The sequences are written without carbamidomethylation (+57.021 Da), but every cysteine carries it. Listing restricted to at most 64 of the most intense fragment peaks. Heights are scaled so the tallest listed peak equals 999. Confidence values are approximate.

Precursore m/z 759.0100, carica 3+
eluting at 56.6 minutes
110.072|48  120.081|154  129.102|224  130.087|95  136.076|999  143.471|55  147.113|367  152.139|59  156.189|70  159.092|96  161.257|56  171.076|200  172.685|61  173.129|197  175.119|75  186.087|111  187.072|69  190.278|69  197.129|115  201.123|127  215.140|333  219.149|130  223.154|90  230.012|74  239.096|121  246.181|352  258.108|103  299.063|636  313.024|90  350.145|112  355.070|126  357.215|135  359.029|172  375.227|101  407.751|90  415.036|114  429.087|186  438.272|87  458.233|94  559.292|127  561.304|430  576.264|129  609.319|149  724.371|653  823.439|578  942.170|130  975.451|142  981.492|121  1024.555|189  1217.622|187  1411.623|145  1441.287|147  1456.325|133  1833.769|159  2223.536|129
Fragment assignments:
y1 +K 147.113
y2 +V 246.181
y3 +E 375.227
y4 +W 561.304
y5 +Y 724.371
y6 +V 823.439
y1-18 129.102
y1-17 130.087
y3-18 357.215
a2 215.140
internal TV-28 173.129
internal GE 187.072
internal TV 201.123
internal EQ 258.108
immonium Y 136.076
immonium W 159.092
Interpretation: ELYEQECNGETVVYWEVK (highly likely)
Modified residues: only the fixed ones; Monoisotopic mass: 2274.0151 Da; Mass error: -3.0 ppm; From protein: Phosphatidylcholine transfer protein (PCTP, Q9UKL6); Taxon: Homo sapiens; Order not shown by the fragments: E1-V12

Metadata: Sample species: Homo sapiens. Enzyme: trypsin. Fragmentation = HCD.